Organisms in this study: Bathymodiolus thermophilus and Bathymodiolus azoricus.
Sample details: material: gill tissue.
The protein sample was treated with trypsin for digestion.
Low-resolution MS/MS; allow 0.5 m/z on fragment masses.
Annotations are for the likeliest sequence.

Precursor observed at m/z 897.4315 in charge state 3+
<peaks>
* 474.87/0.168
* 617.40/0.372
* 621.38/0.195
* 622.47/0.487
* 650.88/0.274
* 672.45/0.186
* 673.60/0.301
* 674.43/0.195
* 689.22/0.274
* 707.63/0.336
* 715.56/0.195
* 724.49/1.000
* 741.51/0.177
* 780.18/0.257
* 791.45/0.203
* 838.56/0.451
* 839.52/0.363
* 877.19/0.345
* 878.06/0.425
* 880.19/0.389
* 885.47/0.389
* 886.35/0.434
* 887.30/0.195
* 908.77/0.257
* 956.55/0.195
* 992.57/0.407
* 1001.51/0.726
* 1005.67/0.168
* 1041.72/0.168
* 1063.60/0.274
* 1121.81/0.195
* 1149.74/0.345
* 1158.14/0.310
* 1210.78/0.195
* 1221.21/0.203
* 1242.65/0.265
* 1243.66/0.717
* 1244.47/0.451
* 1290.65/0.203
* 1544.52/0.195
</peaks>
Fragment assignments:
y6: 689.22
y11: 1243.66
y11++: 622.47
y14++ +TLT: 780.18
b8++: 474.87
b11++ +LAT: 617.40
b13++ +LT: 724.49
b18++: 1001.51
b21++ +NQA: 1158.14
b13-H2O++: 715.56
b18-H2O++: 992.57
y6-NH3 or y12++: 672.45
y11 iso1: 1244.47
Candidates:
#1 HSTQPFSYLATLTPNDN[+0.9840]INQASNR (confidence 70%)
#2 HSTQPFSYLATLTPN[+0.9840]DNINQASNR (confidence 20%)
The fragments leave the site open.